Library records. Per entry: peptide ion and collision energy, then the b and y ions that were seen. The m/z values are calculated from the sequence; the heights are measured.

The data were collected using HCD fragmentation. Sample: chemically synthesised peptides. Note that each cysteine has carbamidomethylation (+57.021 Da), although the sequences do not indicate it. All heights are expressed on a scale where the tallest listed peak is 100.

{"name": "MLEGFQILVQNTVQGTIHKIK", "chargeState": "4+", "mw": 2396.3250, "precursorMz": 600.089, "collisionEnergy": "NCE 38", "peak_list": {"147.113": [71, "y1"], "245.132": [63, "b2"], "260.197": [45, "y2"], "374.174": [28, "b3"], "388.292": [39, "y3"], "431.196": [28, "b4"], "525.351": [48, "y4"], "578.264": [30, "b5"], "619.864": [29, "y11²⁺"], "675.393": [60, "y18³⁺"], "683.894": [22, "y12²⁺"], "706.323": [59, "b6"], "733.428": [39, "y13²⁺"], "789.970": [22, "y14²⁺"], "796.504": [100, "y7"], "819.407": [44, "b7"], "924.562": [67, "y8"], "1023.631": [41, "y9"], "1124.679": [23, "y10"], "1238.722": [30, "y11"]}}

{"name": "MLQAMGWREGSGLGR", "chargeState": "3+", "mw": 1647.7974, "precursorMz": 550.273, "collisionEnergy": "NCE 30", "peak_list": {"173.116": [1, "y3²⁺"], "175.119": [2, "y1"], "232.140": [1, "y2"], "245.132": [8, "b2"], "373.190": [5, "b3"], "402.246": [1, "y4"], "416.225": [3, "y8²⁺"], "444.228": [2, "b4"], "489.278": [1, "y5"], "509.265": [4, "y9²⁺"], "537.776": [21, "y10²⁺"], "546.299": [3, "y6"], "603.296": [24, "y11²⁺"], "632.289": [1, "b6"], "638.814": [59, "y12²⁺"], "675.342": [2, "y7"], "702.844": [100, "y13²⁺"], "759.386": [24, "y14²⁺"]}}

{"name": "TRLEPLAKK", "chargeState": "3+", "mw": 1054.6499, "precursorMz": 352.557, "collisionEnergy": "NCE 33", "peak_list": {"147.113": [24, "y1"], "173.626": [1, "y3²⁺"], "186.124": [1, "b3²⁺"], "250.645": [6, "b4²⁺"], "258.156": [54, "b2"], "275.208": [23, "y2"], "278.694": [9, "y5²⁺"], "299.171": [4, "b5²⁺"], "346.245": [40, "y3"], "371.240": [47, "b3"], "455.279": [1, "b8²⁺"], "459.329": [23, "y4"], "477.808": [1, "y8²⁺"], "500.283": [100, "b4"], "556.382": [13, "y5"], "597.336": [9, "b5"], "710.420": [2, "b6"], "781.457": [1, "b7"]}}

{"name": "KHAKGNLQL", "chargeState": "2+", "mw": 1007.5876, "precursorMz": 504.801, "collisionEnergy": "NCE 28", "peak_list": {"260.160": [19, "y2"], "266.161": [20, "b2"], "337.198": [25, "b3"], "439.254": [60, "b8²⁺"], "440.754": [100, "y8²⁺"], "743.441": [55, "y7"], "749.442": [33, "b7"], "880.500": [52, "y8"]}}

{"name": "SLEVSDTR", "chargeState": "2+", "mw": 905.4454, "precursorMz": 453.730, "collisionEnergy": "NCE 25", "peak_list": {"175.119": [2, "y1"], "201.123": [56, "b2"], "239.616": [3, "y4²⁺"], "276.167": [22, "y2"], "330.166": [21, "b3"], "353.672": [3, "y6²⁺"], "391.194": [5, "y3"], "410.214": [2, "y7²⁺"], "429.234": [3, "b4"], "478.226": [34, "y4"], "516.266": [1, "b5"], "577.294": [44, "y5"], "706.337": [100, "y6"], "819.421": [1, "y7"]}}

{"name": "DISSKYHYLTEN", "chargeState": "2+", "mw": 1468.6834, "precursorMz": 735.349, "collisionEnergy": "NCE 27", "peak_list": {"133.061": [41, "y1"], "229.118": [74, "b2"], "262.103": [34, "y2"], "316.150": [24, "b3"], "363.151": [66, "y3"], "403.182": [4, "b4"], "416.203": [12, "b7²⁺"], "476.235": [26, "y4"], "497.735": [43, "b8²⁺"], "531.277": [8, "b5"], "534.261": [4, "y8²⁺"], "554.277": [32, "b9²⁺"], "577.777": [14, "y9²⁺"], "604.801": [34, "b10²⁺"], "621.293": [83, "y10²⁺"], "639.298": [23, "y5"], "669.322": [100, "b11²⁺"], "677.836": [33, "y11²⁺"], "694.341": [16, "b6"], "776.357": [20, "y6"], "831.400": [53, "b7"], "939.421": [19, "y7"], "994.463": [41, "b8"], "1067.516": [12, "y8"], "1107.547": [72, "b9"], "1154.548": [17, "y9"], "1208.595": [24, "b10"], "1241.580": [46, "y10"], "1337.637": [6, "b11"]}}

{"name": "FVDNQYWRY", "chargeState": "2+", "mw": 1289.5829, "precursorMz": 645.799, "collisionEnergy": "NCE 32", "peak_list": {"182.081": [3, "y1"], "247.144": [16, "b2"], "338.182": [16, "y2"], "344.166": [1, "y4²⁺"], "362.171": [6, "b3"], "465.217": [1, "y6²⁺"], "476.214": [3, "b4"], "524.262": [26, "y3"], "555.262": [1, "b8²⁺"], "604.273": [2, "b5"], "687.325": [30, "y4"], "767.336": [1, "b6"], "815.383": [14, "y5"], "929.426": [33, "y6"], "1044.453": [100, "y7"], "1143.522": [11, "y8"]}}

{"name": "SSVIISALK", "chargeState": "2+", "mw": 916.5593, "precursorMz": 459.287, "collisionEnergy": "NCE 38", "peak_list": {"147.113": [62, "y1"], "175.071": [42, "b2"], "260.197": [45, "y2"], "274.140": [18, "b3"], "331.234": [30, "y3"], "418.266": [83, "y4"], "531.350": [100, "y5"], "644.434": [83, "y6"], "743.503": [20, "y7"]}}

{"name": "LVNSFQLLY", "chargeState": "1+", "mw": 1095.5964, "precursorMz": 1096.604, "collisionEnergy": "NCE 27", "peak_list": {"182.081": [3, "y1"], "213.160": [13, "b2"], "295.165": [9, "y2"], "327.203": [28, "b3"], "408.249": [3, "y3"], "414.235": [31, "b4"], "536.308": [20, "y4"], "561.303": [31, "b5"], "683.376": [3, "y5"], "689.362": [87, "b6"], "802.446": [100, "b7"], "884.451": [1, "y7"], "915.530": [27, "b8"]}}

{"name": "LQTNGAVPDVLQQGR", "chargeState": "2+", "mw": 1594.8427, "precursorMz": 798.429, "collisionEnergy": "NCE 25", "peak_list": {"175.119": [8, "y1"], "242.150": [11, "b2"], "343.198": [4, "b3"], "585.299": [5, "b6"], "684.367": [10, "b7"], "700.410": [6, "y6"], "912.490": [100, "y8"], "1011.558": [18, "y9"], "1082.595": [5, "y10"], "1139.617": [11, "y11"], "1253.660": [11, "y12"], "1354.707": [24, "y13"]}}

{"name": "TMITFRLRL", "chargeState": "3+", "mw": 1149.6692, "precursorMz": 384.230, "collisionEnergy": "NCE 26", "peak_list": {"132.102": [5, "y1"], "233.095": [4, "b2"], "352.732": [1, "y5²⁺"], "403.256": [42, "y6²⁺"], "459.798": [100, "y7²⁺"], "525.318": [45, "y8²⁺"]}}

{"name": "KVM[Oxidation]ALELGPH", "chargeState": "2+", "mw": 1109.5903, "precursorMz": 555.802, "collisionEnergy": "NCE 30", "peak_list": {"156.077": [74, "y1"], "228.171": [29, "b2"], "253.130": [100, "y2"], "310.151": [88, "y3"], "344.689": [3, "b6²⁺"], "375.206": [13, "b3"], "401.231": [2, "b7²⁺"], "423.235": [70, "y4"], "429.741": [6, "b8²⁺"], "442.221": [13, "y8²⁺"], "446.243": [7, "b4"], "491.755": [15, "y9²⁺"], "552.278": [38, "y5"], "559.327": [18, "b5"], "665.362": [33, "y6"], "688.370": [36, "b6"], "736.399": [62, "y7"], "801.454": [18, "b7"], "858.475": [56, "b8"], "883.434": [91, "y8"], "955.528": [8, "b9"], "982.503": [39, "y9"]}}

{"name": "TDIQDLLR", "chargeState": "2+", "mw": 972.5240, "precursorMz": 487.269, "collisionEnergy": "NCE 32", "peak_list": {"175.119": [17, "y1"], "217.082": [49, "b2"], "288.203": [9, "y2"], "330.166": [7, "b3"], "379.232": [6, "y6²⁺"], "401.287": [22, "y3"], "516.314": [51, "y4"], "644.373": [100, "y5"], "757.457": [57, "y6"], "872.484": [18, "y7"]}}

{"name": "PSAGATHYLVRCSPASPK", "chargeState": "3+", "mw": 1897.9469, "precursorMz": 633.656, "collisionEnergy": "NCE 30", "peak_list": {"147.113": [11, "y1"], "185.092": [37, "b2"], "244.166": [50, "y2"], "256.129": [12, "b3"], "313.151": [6, "b4"], "331.198": [10, "y3"], "384.188": [6, "b5"], "393.182": [4, "b8²⁺"], "499.287": [6, "y5"], "557.805": [3, "y10²⁺"], "622.294": [10, "b7"], "639.337": [9, "y11²⁺"], "700.841": [4, "b13²⁺"], "707.867": [21, "y12²⁺"], "749.367": [5, "b14²⁺"], "758.390": [22, "y13²⁺"], "784.886": [12, "b15²⁺"], "793.909": [11, "y14²⁺"], "822.420": [51, "y15²⁺"], "828.402": [25, "b16²⁺"], "857.938": [87, "y16²⁺"], "901.454": [100, "y17²⁺"], "902.451": [62, "y8"]}}